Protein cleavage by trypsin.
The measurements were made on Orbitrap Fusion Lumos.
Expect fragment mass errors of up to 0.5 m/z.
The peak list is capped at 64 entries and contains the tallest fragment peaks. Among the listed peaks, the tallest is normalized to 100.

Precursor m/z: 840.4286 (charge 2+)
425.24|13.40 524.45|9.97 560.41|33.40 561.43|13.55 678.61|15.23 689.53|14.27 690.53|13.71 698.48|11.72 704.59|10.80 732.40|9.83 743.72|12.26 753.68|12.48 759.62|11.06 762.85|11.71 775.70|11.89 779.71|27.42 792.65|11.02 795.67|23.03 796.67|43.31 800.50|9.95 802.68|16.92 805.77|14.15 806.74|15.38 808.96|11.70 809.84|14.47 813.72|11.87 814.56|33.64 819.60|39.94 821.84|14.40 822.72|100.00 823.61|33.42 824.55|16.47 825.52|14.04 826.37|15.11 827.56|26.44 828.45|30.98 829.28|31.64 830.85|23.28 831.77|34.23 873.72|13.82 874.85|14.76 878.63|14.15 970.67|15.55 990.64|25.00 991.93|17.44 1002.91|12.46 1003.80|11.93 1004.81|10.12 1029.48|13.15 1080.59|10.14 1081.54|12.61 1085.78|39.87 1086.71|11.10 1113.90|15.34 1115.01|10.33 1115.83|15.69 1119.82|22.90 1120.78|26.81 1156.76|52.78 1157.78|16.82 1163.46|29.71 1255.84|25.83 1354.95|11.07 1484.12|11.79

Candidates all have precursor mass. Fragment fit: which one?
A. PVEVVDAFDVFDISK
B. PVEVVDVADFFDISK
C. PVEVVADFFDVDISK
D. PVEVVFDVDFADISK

Answer: C
Matches among the b and y ions: 8 for A, 7 for B, 12 for C and 7 for D.

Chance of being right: 0.99
Identified fragments: [(524.45, "b5"), (823.61, "y7"), (824.55, "y7 iso1"), (831.77, "precursor-H2O++"), (970.67, "y8"), (1085.78, "y9"), (1086.71, "y9 iso1"), (1119.82, "b10"), (1156.76, "y10"), (1157.78, "y10 iso1"), (1255.84, "y11"), (1354.95, "y12")]